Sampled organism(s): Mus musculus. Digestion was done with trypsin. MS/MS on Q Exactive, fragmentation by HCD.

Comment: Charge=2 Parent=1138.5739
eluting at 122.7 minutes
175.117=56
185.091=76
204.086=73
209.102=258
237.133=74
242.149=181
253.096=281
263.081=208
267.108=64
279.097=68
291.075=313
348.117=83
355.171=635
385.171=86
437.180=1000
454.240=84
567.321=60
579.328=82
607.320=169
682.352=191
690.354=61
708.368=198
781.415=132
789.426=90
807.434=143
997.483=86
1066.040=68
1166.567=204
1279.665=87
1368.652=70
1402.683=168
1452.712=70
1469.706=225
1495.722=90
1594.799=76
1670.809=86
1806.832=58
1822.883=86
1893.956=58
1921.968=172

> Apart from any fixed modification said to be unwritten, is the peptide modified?
No, nothing to report.

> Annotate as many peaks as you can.
209.102: int HA, 237.133: int VH, 242.149: b2+, 267.108: int EH, 355.171: y3+, 454.240: y4+, 567.321: y5+, 607.320: b5+, 682.352: y6+, 690.354: b6-H2O+, 708.368: b6+, 781.415: y7+, 789.426: b7-H2O+, 807.434: b7+, 997.483: y9+, 1166.567: b10+, 1279.665: b11+, 1368.652: y12+, 1469.706: y13+, 1495.722: b13+, 1594.799: b14+, 1822.883: b16+, 1921.968: b17+

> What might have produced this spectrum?
1. LQVEHTVTEEITDVDLVHAQ (confident, 99%)

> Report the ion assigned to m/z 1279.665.
m/z 1279.665: b11+, the first 11 residues (LQVEHTVTEEI), charge 1+.

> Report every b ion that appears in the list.
b2, b5, b6, b7, b10, b11, b13, b14, b16 and b17.